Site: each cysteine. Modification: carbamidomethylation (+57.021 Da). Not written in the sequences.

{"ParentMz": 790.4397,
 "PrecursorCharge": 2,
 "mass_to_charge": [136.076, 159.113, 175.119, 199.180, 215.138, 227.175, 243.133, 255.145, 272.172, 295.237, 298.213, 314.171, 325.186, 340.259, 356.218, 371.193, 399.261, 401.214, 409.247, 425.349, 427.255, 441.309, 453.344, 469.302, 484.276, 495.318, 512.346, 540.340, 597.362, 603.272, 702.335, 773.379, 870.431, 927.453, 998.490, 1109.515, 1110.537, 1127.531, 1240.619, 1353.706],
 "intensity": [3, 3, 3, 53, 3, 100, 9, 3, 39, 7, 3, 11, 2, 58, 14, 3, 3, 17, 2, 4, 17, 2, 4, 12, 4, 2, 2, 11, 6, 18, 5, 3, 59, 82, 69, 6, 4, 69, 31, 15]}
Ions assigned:
175.119 y1 +R
272.172 y2 +P
401.214 y3 +E
603.272 y5 +SD
702.335 y6 +V
773.379 y7 +A
870.431 y8 +P
927.453 y9 +G
998.490 y10 +A
1127.531 y11 +E
1240.619 y12 +I
1353.706 y13 +L
227.175 b2 +IL
340.259 b3 +L
453.344 b4 +I
255.145 y2-17
1109.515 y11-18
199.180 a2
425.349 a4
215.138 internal IE-28
243.133 internal IE
314.171 internal IEA
325.186 internal GPAV
356.218 internal LIE
371.193 internal IEAG
427.255 internal LIEA
469.302 internal LLIE
Assignment: ILLIEAGPAVSDEPR
How sure: 0.99
Modifications: none; Mass error: +2.0 ppm; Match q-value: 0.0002

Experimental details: The sample material stems from Verticillium dahliae JR2. The enzyme used for digestion was trypsin. The instrument in this experiment was Q Exactive HF. Fragment m/z values are singly charged equivalents where a charge could be assigned, and as recorded otherwise.